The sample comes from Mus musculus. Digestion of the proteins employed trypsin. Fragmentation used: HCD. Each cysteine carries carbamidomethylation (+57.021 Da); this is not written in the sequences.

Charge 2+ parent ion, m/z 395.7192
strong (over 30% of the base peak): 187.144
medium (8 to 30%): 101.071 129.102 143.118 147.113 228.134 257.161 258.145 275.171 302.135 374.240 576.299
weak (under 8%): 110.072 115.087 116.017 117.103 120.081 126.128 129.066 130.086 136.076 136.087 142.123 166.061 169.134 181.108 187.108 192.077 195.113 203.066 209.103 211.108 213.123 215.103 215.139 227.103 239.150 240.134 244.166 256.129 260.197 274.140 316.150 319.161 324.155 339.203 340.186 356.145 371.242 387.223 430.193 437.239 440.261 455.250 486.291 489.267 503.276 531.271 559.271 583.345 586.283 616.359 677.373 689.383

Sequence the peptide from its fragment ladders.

The precursor ion (m/z 395.7192, charge 2+) has a neutral mass of 789.424 Da.

From a start of water plus a proton (19.018), the y ions read from the C-terminal end:
y1 147.113: +128.095 = K
y2 275.171: +128.058 = Q
y3 374.240: +99.069 = V
y4 489.267: +115.027 = D
y5 576.299: +87.032 = S
y6 689.383: +113.084 = L/I
Whole peptide (MH+) minus the last y ion: 101.05 = T

Match: TLSDVQK, calculated mass 789.423 Da. The steps do not tell L from I, so the letters chosen there are not shown by the ladders.

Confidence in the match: 99%
Annotated peaks: 101.071 [immonium Q]; 129.102 [y1-H2O]; 130.086 [y1-NH3]; 147.113 [y1]; 187.108 [internal DV-CO]; 187.144 [a2]; 203.066 [internal SD]; 215.103 [internal DV]; 215.139 [b2]; 228.134 [internal VQ]; 257.161 [y2-H2O]; 258.145 [y2-NH3]; 275.171 [y2]; 302.135 [internal SDV]; 316.150 [internal LSD]; 374.240 [y3]; 430.193 [internal SDVQ]; 489.267 [y4]; 559.271 [y5-NH3]; 576.299 [y5]; 689.383 [y6]